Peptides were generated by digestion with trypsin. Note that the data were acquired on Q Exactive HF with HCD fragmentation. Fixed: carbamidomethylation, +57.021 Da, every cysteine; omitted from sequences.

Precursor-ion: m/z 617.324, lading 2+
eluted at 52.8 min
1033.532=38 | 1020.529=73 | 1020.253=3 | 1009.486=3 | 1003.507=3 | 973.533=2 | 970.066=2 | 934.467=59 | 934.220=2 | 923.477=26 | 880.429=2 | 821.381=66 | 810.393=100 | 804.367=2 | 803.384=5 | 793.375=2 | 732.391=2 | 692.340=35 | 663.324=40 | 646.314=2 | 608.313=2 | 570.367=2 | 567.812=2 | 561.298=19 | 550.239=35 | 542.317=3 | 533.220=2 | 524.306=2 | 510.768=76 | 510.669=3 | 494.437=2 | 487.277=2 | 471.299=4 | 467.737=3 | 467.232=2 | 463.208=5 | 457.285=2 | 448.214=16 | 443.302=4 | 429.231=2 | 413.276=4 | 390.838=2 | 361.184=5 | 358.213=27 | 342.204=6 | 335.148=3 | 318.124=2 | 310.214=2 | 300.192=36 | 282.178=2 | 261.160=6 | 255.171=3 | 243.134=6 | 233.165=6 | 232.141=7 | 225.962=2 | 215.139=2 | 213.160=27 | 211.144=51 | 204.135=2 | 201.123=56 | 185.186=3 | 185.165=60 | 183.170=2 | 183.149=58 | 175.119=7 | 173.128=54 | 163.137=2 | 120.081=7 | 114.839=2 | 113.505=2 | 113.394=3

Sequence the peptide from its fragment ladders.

Since the precursor at m/z 617.324 has charge 2+, its neutral mass is 1232.633 Da.

We read the y series from the C-terminus, starting from water plus a proton (19.018):
y1 175.119: +156.101 = R
y2 232.141: +57.022 = G
y3 361.184: +129.043 = E
y4 448.214: +87.030 = S
y5 561.298: +113.084 = L/I
y6 692.340: +131.042 = M
y7 821.381: +129.041 = E
y8 934.467: +113.086 = L/I
y9 1033.532: +99.065 = V
Remainder from the last y ion to MH+: 200.11 = possibly L/I + S, or T + V

b series, N-terminal end first, starting from the mass of a proton (1.007):
b2 201.123: +200.116 = possibly L/I + S, or T + V
b3 300.192: +99.069 = V
b4 413.276: +113.084 = L/I
b5 542.317: +129.041 = E

Reading, N- to C-terminus: [200.116]VLEMLSEGR (unresolved stretches are given as masses). L stands for leucine or isoleucine, which have the same mass.

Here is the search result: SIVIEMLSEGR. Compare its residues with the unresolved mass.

Gap 200.116 -> SI (200.116)
Its calculated mass is 1232.643 Da, and the precursor gives 1232.633.

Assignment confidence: 0.90
Explained peaks: y7 at 821.381; y8 at 934.467; b2 at 201.123; a2 at 173.128; y9 at 1033.532; b3 at 300.192; y6 at 692.340; y5 at 561.298; y4 at 448.214; y2 at 232.141; y1 at 175.119; internal-VIE at 342.204; y3 at 361.184; b4 at 413.276; y8²⁺ at 467.737; b5 at 542.317; b5-H2O at 524.306; b3-H2O at 282.178